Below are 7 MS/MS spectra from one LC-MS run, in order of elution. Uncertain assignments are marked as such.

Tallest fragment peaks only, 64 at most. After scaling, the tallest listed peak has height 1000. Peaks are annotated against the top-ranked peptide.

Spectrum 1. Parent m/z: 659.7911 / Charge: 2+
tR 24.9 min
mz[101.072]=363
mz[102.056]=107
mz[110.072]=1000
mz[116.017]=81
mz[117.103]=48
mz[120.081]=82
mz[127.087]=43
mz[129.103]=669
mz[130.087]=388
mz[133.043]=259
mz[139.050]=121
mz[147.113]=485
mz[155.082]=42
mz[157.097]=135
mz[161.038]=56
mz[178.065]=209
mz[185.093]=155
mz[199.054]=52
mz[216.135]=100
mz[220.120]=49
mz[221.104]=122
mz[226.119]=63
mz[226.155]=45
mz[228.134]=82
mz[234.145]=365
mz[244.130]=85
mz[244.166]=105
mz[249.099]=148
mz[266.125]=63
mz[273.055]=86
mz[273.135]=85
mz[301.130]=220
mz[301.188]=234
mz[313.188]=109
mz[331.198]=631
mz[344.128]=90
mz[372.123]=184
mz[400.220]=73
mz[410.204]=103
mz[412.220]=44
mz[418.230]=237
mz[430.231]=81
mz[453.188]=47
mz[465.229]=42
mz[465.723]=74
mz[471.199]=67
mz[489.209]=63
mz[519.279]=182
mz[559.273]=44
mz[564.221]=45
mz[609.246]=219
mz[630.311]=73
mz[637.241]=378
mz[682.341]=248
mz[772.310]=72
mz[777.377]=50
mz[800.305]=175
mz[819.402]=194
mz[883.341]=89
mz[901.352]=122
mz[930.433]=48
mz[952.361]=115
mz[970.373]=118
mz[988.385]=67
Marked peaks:
| m/z | ion |
|---|---|
| 110.072 | immonium H |
| 129.103 | y1-H2O |
| 331.198 | y3 |
| 147.113 | y1 |
| 130.087 | y1-NH3 |
| 637.241 | b5 |
| 234.145 | y2 |
| 101.072 | immonium Q |
| 682.341 | y6 |
| 418.230 | y4 |
| 301.130 | internal HY |
| 609.246 | a5 |
| 819.402 | y7 |
| 372.123 | b3 |
| 519.279 | y5 |
| 800.305 | b6 |
| 185.093 | internal SP |
| 157.097 | internal SP-CO |
| 901.352 | b7 |
| 970.373 | b8-H2O |
| 313.188 | y3-H2O |
| 102.056 | immonium E |
| 410.204 | y7^2 |
| 216.135 | y2-H2O |
| 344.128 | a3 |
| 883.341 | b7-H2O |
| 273.055 | b2 |
| 273.135 | internal HY-CO |
| 228.134 | internal VQ |
| 116.017 | a1 |
| 465.723 | y8-NH3^2 |
| 400.220 | y4-H2O |
| 772.310 | a6 |
| 988.385 | b8 |
| 489.209 | internal HYTS |
| 266.125 | internal QH |
| 930.433 | y8-NH3 |
| 465.229 | y8-H2O^2 |
Sequence: C(+39.99)EVQHYTSPSK
Chance of being right: 75%
Other contenders: n/a

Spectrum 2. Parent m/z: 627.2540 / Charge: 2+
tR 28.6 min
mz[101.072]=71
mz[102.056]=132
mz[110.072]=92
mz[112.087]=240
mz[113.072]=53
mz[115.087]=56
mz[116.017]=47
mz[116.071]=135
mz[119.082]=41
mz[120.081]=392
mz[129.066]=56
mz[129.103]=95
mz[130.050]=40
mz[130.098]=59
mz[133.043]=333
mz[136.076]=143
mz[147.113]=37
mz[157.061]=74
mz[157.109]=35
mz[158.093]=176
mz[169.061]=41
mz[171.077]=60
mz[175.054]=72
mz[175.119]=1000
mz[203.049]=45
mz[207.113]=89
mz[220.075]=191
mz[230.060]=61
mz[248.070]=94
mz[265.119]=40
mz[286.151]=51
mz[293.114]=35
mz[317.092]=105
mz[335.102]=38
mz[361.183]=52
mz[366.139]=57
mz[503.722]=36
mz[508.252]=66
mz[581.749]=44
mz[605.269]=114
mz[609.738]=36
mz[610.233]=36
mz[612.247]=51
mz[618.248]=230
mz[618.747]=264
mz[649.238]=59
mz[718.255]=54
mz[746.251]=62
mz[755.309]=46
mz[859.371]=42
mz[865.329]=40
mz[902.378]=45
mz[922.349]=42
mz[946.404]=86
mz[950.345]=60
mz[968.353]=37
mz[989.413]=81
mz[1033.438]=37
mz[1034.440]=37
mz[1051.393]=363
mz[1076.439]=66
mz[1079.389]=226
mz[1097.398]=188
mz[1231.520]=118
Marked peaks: -
Sequence: not identified

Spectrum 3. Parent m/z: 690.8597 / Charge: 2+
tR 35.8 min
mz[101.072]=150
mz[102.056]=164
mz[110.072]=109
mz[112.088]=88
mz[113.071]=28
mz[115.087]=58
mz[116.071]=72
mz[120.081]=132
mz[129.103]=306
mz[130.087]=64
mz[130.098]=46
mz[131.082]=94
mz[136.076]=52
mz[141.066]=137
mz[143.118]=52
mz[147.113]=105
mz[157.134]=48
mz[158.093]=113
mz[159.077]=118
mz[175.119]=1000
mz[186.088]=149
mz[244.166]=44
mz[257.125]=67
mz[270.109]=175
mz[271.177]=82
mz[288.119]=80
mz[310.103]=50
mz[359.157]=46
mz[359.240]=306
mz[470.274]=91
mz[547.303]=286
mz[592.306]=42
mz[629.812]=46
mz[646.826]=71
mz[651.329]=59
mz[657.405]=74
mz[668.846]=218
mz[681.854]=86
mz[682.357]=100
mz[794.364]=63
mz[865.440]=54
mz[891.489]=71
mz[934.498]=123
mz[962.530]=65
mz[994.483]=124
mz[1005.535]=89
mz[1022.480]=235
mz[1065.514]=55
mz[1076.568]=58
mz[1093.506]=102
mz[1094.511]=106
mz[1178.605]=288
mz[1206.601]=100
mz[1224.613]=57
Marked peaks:
| m/z | ion |
|---|---|
| 175.119 | y1 |
| 359.240 | y3 |
| 1178.605 | a13 |
| 547.303 | y11^2 |
| 1022.480 | b11 |
| 270.109 | b3-H2O |
| 102.056 | immonium E |
| 141.066 | b2-H2O |
| 994.483 | a11 |
| 934.498 | y9-NH3 |
| 159.077 | b2 |
| 158.093 | y1-NH3 |
| 1094.511 | b12 isotope |
| 1093.506 | b12 |
| 1206.601 | b13 |
| 682.357 | parent-H2O^2 isotope |
| 131.082 | a2 |
| 1005.535 | y10-NH3 |
| 112.088 | immonium R-NH3 |
| 681.854 | parent-H2O^2 |
| 271.177 | y2-NH3 |
| 288.119 | b3 |
| 1076.568 | y11-NH3 |
| 1065.514 | a12 |
| 359.157 | b4 |
| 592.306 | y5-NH3 |
Sequence: GTEAAGATIVEAIR, carrying a sodium ion in place of a proton (+21.982 Da) at an undetermined site
Chance of being right: 40%
Other contenders: n/a

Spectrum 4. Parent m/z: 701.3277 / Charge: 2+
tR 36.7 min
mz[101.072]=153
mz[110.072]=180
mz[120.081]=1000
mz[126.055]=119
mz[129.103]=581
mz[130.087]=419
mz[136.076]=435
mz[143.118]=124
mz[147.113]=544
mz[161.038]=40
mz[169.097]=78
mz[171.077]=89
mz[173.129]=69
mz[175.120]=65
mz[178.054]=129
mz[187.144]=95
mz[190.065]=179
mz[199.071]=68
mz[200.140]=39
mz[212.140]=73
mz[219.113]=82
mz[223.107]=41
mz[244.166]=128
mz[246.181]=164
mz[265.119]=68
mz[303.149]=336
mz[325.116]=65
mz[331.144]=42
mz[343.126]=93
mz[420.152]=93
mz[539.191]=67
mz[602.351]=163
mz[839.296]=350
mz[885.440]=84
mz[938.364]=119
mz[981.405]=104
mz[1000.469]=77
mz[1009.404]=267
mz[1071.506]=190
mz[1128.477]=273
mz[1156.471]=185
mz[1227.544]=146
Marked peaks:
| m/z | ion |
|---|---|
| 120.081 | immonium F |
| 129.103 | y1-H2O |
| 147.113 | y1 |
| 130.087 | y1-NH3 |
| 839.296 | b8 |
| 1128.477 | a11 |
| 1009.404 | b10 |
| 1156.471 | b11 |
| 246.181 | y2 |
| 938.364 | b9 |
| 981.405 | a10 |
| 219.113 | internal AF |
| 265.119 | internal LE(+21.98) |
| 539.191 | b4 |
Sequence: C(+57.02)LENGAGDVAFVK and a sodium ion in place of a proton (+21.982 Da), position not fixed by the fragments
Chance of being right: 90%
Other contenders: n/a

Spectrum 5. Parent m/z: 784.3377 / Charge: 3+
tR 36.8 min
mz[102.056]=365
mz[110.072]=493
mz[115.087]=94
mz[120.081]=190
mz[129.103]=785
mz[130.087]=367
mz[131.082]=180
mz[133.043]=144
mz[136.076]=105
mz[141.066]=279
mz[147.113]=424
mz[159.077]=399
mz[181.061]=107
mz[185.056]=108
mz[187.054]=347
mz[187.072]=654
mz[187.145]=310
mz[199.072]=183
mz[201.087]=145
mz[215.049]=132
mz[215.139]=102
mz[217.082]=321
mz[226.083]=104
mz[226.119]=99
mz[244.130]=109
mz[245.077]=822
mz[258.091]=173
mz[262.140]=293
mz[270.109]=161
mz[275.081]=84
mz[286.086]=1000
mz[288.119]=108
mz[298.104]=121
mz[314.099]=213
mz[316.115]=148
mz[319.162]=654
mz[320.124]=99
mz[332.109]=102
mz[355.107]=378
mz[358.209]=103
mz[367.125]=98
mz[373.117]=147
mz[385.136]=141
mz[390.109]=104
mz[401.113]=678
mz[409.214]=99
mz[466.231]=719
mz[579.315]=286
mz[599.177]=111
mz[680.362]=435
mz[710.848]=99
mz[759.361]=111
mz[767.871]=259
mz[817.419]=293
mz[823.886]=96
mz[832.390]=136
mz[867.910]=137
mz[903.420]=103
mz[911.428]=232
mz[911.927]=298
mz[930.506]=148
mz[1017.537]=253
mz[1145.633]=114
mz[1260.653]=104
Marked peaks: -
Sequence: no confident match

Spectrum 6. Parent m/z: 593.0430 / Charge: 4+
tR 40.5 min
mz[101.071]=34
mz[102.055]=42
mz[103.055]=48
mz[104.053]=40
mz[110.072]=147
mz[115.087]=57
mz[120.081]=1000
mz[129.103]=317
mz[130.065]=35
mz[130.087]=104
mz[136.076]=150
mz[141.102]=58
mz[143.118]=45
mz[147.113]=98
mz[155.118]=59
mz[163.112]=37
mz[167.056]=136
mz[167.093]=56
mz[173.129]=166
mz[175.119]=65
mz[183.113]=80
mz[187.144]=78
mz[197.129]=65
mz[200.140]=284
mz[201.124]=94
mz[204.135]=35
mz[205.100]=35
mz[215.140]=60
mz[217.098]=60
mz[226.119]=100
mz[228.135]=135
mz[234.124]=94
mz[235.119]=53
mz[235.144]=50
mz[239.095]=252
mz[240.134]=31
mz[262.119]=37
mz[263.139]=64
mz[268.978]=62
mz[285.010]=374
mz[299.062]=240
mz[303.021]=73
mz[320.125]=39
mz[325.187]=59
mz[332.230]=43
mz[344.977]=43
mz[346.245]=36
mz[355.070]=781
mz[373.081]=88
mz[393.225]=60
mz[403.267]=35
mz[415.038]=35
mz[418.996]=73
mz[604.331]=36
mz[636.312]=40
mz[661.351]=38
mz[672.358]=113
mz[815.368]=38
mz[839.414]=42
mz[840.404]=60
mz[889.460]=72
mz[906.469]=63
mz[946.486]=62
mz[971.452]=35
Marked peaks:
| m/z | ion |
|---|---|
| 120.081 | immonium F |
| 129.103 | y1-H2O |
| 200.140 | a2 |
| 136.076 | immonium Y |
| 110.072 | immonium H |
| 228.135 | b2 |
| 130.087 | y1-NH3 |
| 147.113 | y1 |
| 889.460 | y7 |
| 946.486 | y8 |
| 332.230 | y2 |
| 102.055 | immonium E |
| 320.125 | internal FGD |
| 661.351 | y5 |
| 815.368 | b7 |
| 403.267 | y3 |
Sequence: NLYHSEAFSINFGDIEEAK(+57.02)K
Chance of being right: 35%
Other contenders: n/a

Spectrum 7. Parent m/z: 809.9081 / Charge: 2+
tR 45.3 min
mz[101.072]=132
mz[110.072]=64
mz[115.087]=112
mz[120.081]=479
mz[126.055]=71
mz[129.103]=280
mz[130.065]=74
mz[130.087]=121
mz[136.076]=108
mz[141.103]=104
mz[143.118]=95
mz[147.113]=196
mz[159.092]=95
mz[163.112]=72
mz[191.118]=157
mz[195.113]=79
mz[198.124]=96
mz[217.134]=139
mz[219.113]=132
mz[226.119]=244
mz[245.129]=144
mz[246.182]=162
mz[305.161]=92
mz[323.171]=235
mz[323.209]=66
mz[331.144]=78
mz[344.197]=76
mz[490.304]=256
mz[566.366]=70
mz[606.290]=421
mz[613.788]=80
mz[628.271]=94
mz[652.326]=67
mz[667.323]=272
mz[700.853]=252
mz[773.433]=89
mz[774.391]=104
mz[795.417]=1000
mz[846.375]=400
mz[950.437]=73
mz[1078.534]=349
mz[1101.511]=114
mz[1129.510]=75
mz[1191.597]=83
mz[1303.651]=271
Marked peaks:
| m/z | ion |
|---|---|
| 120.081 | immonium F |
| 846.375 | b8 |
| 1078.534 | y9 |
| 129.103 | y1-H2O |
| 1303.651 | y11 |
| 490.304 | y4 |
| 700.853 | y12^2 |
| 323.171 | internal PPQ |
| 147.113 | y1 |
| 246.182 | y2 |
| 191.118 | a2 |
| 219.113 | b2 |
| 101.072 | immonium Q |
| 130.087 | y1-NH3 |
| 1101.511 | a10 |
| 159.092 | immonium W |
| 628.271 | internal PPQPAD(+21.98) |
| 773.433 | y6 |
| 344.197 | internal PFV |
| 1129.510 | b10 |
| 652.326 | y11^2 |
Sequence: FAPPQPADPWPFVK + a sodium ion in place of a proton (+21.982 Da) (site open)
Chance of being right: 90%
Other contenders: n/a

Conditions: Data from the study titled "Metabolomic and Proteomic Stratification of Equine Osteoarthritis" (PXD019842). Sample from Equus caballus. Recorded for this sample: material: synovial fluid; extract: native (no depletion). Proteins were subjected to digestion with trypsin. Data were collected on Q Exactive.